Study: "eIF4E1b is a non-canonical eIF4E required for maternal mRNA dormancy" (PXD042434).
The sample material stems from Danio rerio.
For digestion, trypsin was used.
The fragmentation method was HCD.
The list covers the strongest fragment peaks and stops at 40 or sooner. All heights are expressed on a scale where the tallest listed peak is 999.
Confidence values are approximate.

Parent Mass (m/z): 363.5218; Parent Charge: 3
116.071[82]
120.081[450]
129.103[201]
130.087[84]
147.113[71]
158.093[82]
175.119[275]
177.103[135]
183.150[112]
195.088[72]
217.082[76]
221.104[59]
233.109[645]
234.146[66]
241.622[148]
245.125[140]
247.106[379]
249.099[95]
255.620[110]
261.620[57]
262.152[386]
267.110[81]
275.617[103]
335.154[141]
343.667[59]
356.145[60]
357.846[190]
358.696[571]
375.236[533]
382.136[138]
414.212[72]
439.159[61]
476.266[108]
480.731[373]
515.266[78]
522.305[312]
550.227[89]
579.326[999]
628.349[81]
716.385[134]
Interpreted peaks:
* 120.081 = immonium F
* 158.093 = y1-17
* 175.119 = y1
* 195.088 = HG internal
* 245.125 = y2-17
* 247.106 = b4-17^2+
* 249.099 = EH-18 internal
* 255.620 = b4^2+
* 262.152 = y2
* 267.110 = EH internal
* 275.617 = b5-17^2+
* 356.145 = b3-17
* 357.846 = p-17^3+
* 358.696 = y6^2+
* 375.236 = y3
* 382.136 = DEH internal
* 439.159 = DEHG internal
* 480.731 = y8^2+
* 522.305 = y4
* 550.227 = b5-17
* 579.326 = y5
* 716.385 = y6
Call: KDEHGFISR
Match probability: 99%
Next best: nothing close
Mods: none | Chemical formula: C47H73N15O15 | Mass error: +2.3 ppm | Intensity explained: 71% | Bond coverage: 7 of 8 | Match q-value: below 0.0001 | From protein: Heat shock protein beta-1 (hspb1, A4VAK4)